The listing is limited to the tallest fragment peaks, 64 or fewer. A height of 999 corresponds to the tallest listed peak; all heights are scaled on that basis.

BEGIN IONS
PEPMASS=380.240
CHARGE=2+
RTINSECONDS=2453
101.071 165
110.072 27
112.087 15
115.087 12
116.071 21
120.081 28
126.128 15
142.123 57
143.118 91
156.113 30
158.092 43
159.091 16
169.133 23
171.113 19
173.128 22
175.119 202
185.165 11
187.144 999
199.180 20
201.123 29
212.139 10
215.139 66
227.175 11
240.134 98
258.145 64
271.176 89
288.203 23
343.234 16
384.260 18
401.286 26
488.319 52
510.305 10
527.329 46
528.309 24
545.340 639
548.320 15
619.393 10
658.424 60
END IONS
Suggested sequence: TLGSLLR, 0.98
Modifications: none
Formula: C33H62N10O10
Theoretical neutral mass: 758.4650 Da
Bonds covered: 6 of 6
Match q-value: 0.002
Protein's organism: Synechococcus elongatus
Observed mass: 758.465 Da
Assignments: y1 175.119, y2 288.203, y3 401.286, y4 488.319, y5 545.340, y6 658.424, b2 215.139, y1-NH3 158.092, y2-NH3 271.176, y3-NH3 384.260, y5-H2O 527.329, y5-NH3 528.309, a2 187.144, internal-LG-CO 143.118, internal-LG 171.113, internal-SL-CO 173.128, internal-LL-CO 199.180, internal-SL 201.123, internal-LL 227.175, internal-LGS-H2O 240.134, internal-LGS 258.145, imm(R-NH3) 112.087

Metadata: Origin (species): Synechococcus elongatus PCC 7942 = FACHB-805. The study examines how thylakoid membranes and photosynthetic complexes are formed in the cyanobacterium Synechococcus elongatus PCC 7942. Thylakoid biogenesis was modulated by light: cultures were grown 14 days under growth light or high light, then the high-light culture was moved to low light for 5 days. Thylakoid membrane proteomes were compared across these stages by label-free quantification. Conditions of this sample: strain: PCC 7942; material: isolated thylakoid membranes; genotype: wild type; medium: BG11; treatment: growth light (40 µmol photons m-2 s-1); time: 14 days. Proteins were proteolysed with trypsin. Source instrument: Q Exactive.